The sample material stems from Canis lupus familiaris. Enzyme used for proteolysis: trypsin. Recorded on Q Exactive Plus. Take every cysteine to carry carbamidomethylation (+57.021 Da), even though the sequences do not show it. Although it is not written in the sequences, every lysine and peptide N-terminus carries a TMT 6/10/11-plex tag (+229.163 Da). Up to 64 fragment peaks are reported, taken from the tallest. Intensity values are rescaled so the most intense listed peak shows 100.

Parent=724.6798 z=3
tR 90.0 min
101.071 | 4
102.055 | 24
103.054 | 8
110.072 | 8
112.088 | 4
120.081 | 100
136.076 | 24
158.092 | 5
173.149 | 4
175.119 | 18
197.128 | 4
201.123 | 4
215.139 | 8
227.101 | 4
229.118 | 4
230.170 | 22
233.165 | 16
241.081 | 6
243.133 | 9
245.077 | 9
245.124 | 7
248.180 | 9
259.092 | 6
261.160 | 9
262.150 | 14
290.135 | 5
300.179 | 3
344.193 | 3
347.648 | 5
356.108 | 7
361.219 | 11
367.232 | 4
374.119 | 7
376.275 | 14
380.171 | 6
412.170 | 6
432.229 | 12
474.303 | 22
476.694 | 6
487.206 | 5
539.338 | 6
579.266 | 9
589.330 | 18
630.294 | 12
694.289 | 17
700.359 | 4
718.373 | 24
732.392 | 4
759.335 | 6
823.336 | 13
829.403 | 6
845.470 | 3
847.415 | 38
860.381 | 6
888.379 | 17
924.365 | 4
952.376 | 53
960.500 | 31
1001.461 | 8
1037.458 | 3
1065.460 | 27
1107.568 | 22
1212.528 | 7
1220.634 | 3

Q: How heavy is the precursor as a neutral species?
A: By the relation M = (m/z − 1.00728) × 3, M is 2171.018 Da.

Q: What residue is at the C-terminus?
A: The residue is arginine (R).

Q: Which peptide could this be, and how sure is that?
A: {"SDM[Oxidation]DEELFLEEDIVSR": "99%"}

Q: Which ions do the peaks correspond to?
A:
- 175.119: y1 +R
- 262.150: y2 +S
- 361.219: y3 +V
- 474.303: y4 +I
- 589.330: y5 +D
- 718.373: y6 +E
- 847.415: y7 +E
- 960.500: y8 +L
- 1107.568: y9 +F
- 432.229: b2 +SD
- 579.266: b3 +M[Oxidation]
- 694.289: b4 +D
- 823.336: b5 +E
- 952.376: b6 +E
- 1065.460: b7 +L
- 1212.528: b8 +F
- 158.092: y1-NH3
- 245.124: y2-NH3
- 344.193: y3-NH3
- 700.359: y6-H2O
- 829.403: y7-H2O
- 630.294: b4-CH4SO
- 759.335: b5-CH4SO
- 888.379: b6-CH4SO
- 1001.461: b7-CH4SO
- 201.123: internal-DI-CO
- 215.139: internal-EL-CO
- 229.118: internal-DI
- 233.165: internal-LF-CO
- 241.081: internal-EE-H2O
- 243.133: internal-EL
- 245.077: internal-DE
- 259.092: internal-EE
- 261.160: internal-LF
- 356.108: internal-DEE-H2O
- 374.119: internal-DEE
- 487.206: internal-DEEL
- 102.055: immonium E
- 112.088: immonium R-NH3
- 120.081: immonium F
- 230.170: whole tag

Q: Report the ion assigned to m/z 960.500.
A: Peak m/z 960.500 -> y8: the last 8 residues (LEEDIVSR), charge 1+.

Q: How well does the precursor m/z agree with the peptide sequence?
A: The theoretical value, m/z 724.6787, yields a relative error of +1.5 ppm.

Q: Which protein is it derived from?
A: Complement C3 (C3, A0A8C0NYP3), residues 799 to 814.

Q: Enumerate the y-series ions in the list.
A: y1, y2, y3, y4, y5, y6, y7, y8 and y9.